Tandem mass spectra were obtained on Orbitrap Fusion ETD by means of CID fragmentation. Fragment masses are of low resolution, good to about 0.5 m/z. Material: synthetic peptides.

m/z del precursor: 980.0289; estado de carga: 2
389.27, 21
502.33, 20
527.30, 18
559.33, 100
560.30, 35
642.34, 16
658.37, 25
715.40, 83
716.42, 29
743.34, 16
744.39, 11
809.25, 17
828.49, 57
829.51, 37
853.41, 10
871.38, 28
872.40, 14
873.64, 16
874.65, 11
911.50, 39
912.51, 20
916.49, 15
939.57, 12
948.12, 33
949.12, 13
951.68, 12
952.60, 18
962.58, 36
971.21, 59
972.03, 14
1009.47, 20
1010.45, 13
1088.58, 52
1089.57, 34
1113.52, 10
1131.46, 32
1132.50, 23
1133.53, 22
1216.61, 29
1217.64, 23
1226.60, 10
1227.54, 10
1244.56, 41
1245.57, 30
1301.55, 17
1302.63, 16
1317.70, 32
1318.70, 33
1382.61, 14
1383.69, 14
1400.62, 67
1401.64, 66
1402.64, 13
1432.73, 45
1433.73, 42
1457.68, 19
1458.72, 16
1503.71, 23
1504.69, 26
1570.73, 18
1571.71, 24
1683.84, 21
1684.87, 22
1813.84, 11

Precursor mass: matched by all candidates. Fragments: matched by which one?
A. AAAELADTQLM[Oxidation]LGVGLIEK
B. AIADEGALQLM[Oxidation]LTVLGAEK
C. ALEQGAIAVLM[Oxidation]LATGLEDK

A

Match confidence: 0.99
Peak identities:
mz,ion
389.27,y3 +IEK
502.33,y4 +L
559.33,y5 +G
658.37,y6 +V
715.40,y7 +G
828.49,y8 +L
1088.58,y10 +LM[Oxidation]
1216.61,y11 +Q
1317.70,y12 +T
1432.73,y13 +D
1503.71,y14 +A
809.25,y15^2 +L
873.64,y16^2 +E
527.30,b6
642.34,b7 +D
743.34,b8 +T
871.38,b9 +Q
1131.46,b11 +LM[Oxidation]
1244.56,b12 +L
1301.55,b13 +G
1400.62,b14 +V
1457.68,b15 +G
1570.73,b16 +L
1683.84,b17 +I
853.41,b9-18
1113.52,b11-18
1226.60,b12-18
1382.61,b14-18
1383.69,b14-17
971.21,precursor-18^2
560.30,y5 M+1
716.42,y7 M+1
829.51,y8 M+1
872.40,b9 M+1
1089.57,y10 M+1
1132.50,b11 M+1
1217.64,y11 M+1
1245.57,b12 M+1
1302.63,b13 M+1
1318.70,y12 M+1
1401.64,b14 M+1
1433.73,y13 M+1
1458.72,b15 M+1
1504.69,y14 M+1
1684.87,b17 M+1